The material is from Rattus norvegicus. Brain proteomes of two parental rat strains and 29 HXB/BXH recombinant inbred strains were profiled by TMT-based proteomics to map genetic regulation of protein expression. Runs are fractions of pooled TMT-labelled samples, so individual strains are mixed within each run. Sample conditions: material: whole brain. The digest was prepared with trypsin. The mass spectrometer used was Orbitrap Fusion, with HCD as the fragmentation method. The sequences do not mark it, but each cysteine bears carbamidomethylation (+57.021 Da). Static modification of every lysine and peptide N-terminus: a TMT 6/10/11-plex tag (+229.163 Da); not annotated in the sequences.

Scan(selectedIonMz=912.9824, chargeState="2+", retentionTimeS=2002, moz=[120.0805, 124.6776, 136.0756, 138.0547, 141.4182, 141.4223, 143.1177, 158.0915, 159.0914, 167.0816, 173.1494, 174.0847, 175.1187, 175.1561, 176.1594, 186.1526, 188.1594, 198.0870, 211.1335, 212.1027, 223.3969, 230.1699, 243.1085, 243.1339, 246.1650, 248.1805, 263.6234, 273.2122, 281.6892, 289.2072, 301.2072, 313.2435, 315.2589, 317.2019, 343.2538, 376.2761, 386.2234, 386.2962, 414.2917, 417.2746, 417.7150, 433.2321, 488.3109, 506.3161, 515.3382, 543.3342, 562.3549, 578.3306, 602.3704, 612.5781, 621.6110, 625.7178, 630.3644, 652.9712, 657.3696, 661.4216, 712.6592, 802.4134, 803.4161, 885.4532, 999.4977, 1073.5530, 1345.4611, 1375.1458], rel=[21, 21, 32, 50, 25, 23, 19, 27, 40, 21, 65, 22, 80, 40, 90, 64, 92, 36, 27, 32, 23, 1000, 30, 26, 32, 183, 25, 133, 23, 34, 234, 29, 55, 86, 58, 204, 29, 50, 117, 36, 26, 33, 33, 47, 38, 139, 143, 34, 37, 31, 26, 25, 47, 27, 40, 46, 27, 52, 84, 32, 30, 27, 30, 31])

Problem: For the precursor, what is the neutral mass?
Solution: 1823.950 Da. Working: subtract the proton mass 1.00728 from the m/z, then multiply by 2.

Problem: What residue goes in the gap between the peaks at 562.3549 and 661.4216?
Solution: Gap: 99.0667 | Match: valine (V) | Residue mass: 99.0684

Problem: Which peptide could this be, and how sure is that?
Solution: ALESGDM[Oxidation]NTVWK
Confidence in the match: confident

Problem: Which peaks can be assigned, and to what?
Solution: 159.0914 imm. W; 230.1699 cleaved tag; 273.2122 a1; 301.2072 b1; 376.2761 y1; 386.2962 a2; 414.2917 b2; 515.3382 a3; 543.3342 b3; 562.3549 y2; 602.3704 a4; 630.3644 b4; 661.4216 y3; 802.4134 b6; 885.4532 b7-CH4SO; 999.4977 b8-CH4SO

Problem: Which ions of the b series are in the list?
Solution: b1, b2, b3, b4 and b6.

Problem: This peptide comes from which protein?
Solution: IQ motif containing GTPase activating protein 1 (Iqgap1, A0A8I6AJK7), residues 585 to 596.

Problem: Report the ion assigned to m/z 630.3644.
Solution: m/z 630.3644 is b4: the first 4 residues (ALES), charge 1+.